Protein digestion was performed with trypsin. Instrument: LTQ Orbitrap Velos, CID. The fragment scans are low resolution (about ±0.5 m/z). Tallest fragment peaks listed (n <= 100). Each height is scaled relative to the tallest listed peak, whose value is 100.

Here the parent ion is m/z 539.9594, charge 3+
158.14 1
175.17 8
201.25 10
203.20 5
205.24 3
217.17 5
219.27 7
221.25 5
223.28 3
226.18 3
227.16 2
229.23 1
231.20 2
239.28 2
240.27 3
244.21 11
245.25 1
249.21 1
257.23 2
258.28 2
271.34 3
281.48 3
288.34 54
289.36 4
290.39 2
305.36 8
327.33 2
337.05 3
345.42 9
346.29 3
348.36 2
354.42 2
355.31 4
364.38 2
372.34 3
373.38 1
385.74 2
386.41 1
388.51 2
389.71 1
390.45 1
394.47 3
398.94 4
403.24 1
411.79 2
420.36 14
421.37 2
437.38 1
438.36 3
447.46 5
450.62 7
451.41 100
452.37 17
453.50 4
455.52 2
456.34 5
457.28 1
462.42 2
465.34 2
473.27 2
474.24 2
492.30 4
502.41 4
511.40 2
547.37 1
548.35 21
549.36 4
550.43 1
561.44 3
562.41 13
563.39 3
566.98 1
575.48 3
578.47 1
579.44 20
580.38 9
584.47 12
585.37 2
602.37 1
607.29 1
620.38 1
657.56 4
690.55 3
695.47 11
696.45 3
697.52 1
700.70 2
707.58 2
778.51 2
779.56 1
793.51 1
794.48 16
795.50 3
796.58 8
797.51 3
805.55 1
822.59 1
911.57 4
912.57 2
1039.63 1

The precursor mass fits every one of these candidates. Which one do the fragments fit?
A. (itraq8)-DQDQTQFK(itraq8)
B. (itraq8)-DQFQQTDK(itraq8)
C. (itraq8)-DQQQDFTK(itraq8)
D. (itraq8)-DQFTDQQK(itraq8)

It's D: (itraq8)-DQFTDQQK(itraq8).

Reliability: very high, 99%
What each peak is: 451.41 -> y1, 548.35 -> b2, 579.44 -> y2, 452.37 -> y1 iso1, 420.36 -> b1, 562.41 -> y2-NH3, 584.47 -> b7++, 695.47 -> b3, 580.38 -> y2 iso1, 796.58 -> b4, 456.34 -> b5++, 398.94 -> b4++, 549.36 -> b2 iso1, 911.57 -> b5, 561.44 -> y2-H2O, 563.39 -> y2-NH3 iso1, 696.45 -> b3 iso1, 797.51 -> b4 iso1, 462.42 -> y5++, 411.79 -> y4++, 421.37 -> b1 iso1, 707.58 -> y3, 912.57 -> b5 iso1